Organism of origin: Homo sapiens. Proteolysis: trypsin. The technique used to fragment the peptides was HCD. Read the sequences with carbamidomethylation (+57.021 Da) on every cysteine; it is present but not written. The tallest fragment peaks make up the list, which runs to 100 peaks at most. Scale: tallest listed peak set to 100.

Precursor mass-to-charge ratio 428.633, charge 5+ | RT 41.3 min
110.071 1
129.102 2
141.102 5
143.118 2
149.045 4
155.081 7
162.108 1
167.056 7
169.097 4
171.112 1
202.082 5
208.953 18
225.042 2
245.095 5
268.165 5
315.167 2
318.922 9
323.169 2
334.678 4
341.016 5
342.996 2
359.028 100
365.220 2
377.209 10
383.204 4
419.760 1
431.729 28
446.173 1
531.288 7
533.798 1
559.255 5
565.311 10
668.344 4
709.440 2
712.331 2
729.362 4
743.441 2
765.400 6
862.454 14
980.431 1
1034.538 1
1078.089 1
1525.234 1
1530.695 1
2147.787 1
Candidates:
1) VAPM(ox)SNLLPAPGLPPHGQQAK - 0.90
Modified residues: oxidation on M4 | Molecular formula: C95H155N27O27S | Monoisotopic mass: 2138.1306 Da | Backbone bonds with an ion: 8 of 20 | Protein match: AT-rich interactive domain-containing protein 3B (ARID3B, Q8IVW6) | Residues: 134-154 | Organism: Homo sapiens | Observed mass: 2138.129 Da | Residues whose order the peaks leave open: V1-A2, M4-L7, L8-A10, P11-L13, G17-K21
Marked peaks: 110.071 (imm. H), 129.102 (y1-H2O), 143.118 (a2), 171.112 (b2), 268.165 (b3), 315.167 (int. SNL), 323.169 (int. PAPG), 334.678 (y6++), 365.220 (int. PGLP), 377.209 (y11+++), 383.204 (y7++), 431.729 (y8++), 446.173 (int. PM(ox)SN), 531.288 (y5), 559.255 (int. PM(ox)SNL), 565.311 (y11++), 668.344 (y6), 712.331 (b7-NH3), 729.362 (b7), 765.400 (y7), 862.454 (y8)